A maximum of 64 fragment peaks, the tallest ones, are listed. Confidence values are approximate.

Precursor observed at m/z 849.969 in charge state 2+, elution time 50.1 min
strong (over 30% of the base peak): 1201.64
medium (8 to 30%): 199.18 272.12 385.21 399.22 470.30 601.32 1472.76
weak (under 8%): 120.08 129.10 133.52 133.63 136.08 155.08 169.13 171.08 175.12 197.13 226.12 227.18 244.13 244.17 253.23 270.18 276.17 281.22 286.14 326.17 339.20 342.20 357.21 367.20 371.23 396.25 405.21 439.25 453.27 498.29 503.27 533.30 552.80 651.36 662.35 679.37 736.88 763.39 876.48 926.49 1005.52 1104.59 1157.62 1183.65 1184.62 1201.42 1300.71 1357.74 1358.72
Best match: IIDGVPVEITEKETR
Match probability: 99%
Modifications: none
Molecular formula: C74H127N19O26
Share of listed intensity explained: 84%
Protein: Periostin (POSTN, Q15063)
Protein positions: 736-750
Taxon: Homo sapiens
Neutral mass: 1697.923 Da
Ions assigned:
169.13  internal VP-CO
175.12  y1
197.13  internal VP
199.18  a2
227.18  b2
272.12  internal DGV
276.17  y2
286.14  internal IDG
326.17  internal PVE
342.20  b3
371.23  a4
385.21  internal IDGV
399.22  b4
405.21  y3
439.25  internal PVEI
470.30  a5
498.29  b5
503.27  y8^2
533.30  y4
552.80  y9^2
601.32  y10^2
662.35  y5
679.37  y12^2
736.88  y13^2
763.39  y6
876.48  y7
1005.52  y8
1104.59  y9
1184.62  y10-NH3
1201.64  y10
1300.71  y11
1357.74  y12
1472.76  y13

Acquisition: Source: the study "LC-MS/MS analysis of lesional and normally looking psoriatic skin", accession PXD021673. The sample derives from Homo sapiens. Experimental condition: material: healthy skin; clinical group: healthy volunteer. The proteins were cleaved with trypsin. Instrument = Q Exactive; fragmentation = HCD.